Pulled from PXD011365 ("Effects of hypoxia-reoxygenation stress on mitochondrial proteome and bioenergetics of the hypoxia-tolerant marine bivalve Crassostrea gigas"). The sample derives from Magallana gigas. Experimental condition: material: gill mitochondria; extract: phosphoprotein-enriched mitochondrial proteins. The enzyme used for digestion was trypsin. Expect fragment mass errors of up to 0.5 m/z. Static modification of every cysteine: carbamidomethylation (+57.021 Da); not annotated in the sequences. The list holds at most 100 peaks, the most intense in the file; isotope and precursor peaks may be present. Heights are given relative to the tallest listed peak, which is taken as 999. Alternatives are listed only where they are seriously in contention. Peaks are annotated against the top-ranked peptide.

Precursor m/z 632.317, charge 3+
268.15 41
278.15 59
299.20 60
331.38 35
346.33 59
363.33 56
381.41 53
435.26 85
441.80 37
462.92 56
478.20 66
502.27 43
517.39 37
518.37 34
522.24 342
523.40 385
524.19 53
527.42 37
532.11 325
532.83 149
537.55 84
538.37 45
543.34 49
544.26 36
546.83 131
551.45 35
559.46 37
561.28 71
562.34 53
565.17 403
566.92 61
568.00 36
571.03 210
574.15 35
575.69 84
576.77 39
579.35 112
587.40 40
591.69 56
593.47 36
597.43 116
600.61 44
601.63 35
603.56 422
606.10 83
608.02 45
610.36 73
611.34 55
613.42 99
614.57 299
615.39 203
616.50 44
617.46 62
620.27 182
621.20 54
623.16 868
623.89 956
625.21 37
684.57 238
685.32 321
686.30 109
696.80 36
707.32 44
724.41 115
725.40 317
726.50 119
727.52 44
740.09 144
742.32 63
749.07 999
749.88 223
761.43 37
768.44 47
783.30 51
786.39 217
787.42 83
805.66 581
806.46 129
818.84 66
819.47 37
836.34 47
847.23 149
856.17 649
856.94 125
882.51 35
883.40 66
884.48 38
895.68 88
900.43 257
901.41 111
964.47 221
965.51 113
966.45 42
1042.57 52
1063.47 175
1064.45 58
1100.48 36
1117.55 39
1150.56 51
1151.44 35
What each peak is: 725.40 is y7, 462.92 is y9^2, 527.42 is y10^2, 684.57 is y13^2, 749.07 is y14^2, 805.66 is y15^2, 537.55 is y15^3, 856.17 is y16^2, 571.03 is y16^3, 603.56 is y17^3, 1042.57 is b10, 610.36 is y6-H2O, 740.09 is y14-H2O^2, 895.68 is y17-H2O^2, 268.15 is b3-H2O, 726.50 is y7 isotope
Peptide: SPTIENAEEAKPAPESPK
Confidence: high
PTMs: none | Cleavages seen: 9 of 17 | Neutral mass: 1893.929 Da | Order taken from the database: N6-E8, P12-K18